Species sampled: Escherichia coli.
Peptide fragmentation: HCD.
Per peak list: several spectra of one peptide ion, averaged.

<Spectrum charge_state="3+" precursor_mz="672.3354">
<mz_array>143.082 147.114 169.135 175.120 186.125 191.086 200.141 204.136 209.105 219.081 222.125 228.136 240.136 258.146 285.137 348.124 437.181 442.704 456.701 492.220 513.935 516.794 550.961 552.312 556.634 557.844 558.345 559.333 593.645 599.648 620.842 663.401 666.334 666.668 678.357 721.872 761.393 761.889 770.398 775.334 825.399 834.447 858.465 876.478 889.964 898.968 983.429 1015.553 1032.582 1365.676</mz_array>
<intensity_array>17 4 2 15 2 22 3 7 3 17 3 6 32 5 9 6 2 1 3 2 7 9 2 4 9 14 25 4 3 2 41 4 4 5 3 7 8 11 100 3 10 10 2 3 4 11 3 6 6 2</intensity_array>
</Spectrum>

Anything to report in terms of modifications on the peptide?
No reportable modification.

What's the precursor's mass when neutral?
A neutral mass of 2013.984 Da follows from (m/z − 1.00728) × 3.

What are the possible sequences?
{"SMEKPSDHAPVWATFRR": 0.99}

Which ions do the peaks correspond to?
  175.120 y1
  1032.582 y8
  516.794 y8^2+
  552.312 y9^2+
  620.842 y10^2+
  678.357 y11^2+
  721.872 y12^2+
  770.398 y13^2+
  834.447 y14^2+
  556.634 y14^3+
  898.968 y15^2+
  599.648 y15^3+
  219.081 b2
  348.124 b3
  775.334 b7
  456.701 b8^2+
  983.429 b9
  492.220 b9^2+
  1015.553 y8-NH3
  761.393 y13-H2O^2+
  761.889 y13-NH3^2+
  889.964 y15-H2O^2+
  191.086 a2
  666.334 precursor-H2O^3+
  666.668 precursor-NH3^3+
  209.105 internal HA
  240.136 internal EK-H2O
  258.146 internal EK
  437.181 internal PSDH